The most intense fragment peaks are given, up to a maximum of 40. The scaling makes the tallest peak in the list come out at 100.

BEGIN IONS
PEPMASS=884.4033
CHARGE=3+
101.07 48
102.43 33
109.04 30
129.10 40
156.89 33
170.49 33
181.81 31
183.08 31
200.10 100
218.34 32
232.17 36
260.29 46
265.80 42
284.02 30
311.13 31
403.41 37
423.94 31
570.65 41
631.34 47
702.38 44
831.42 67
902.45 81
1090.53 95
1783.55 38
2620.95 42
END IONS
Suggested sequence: no confident match

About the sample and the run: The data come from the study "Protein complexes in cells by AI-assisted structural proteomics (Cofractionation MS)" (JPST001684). The sample material stems from Bacillus subtilis subsp. subtilis str. 168. Cleaved with trypsin. What were the spectra measured on? Q Exactive.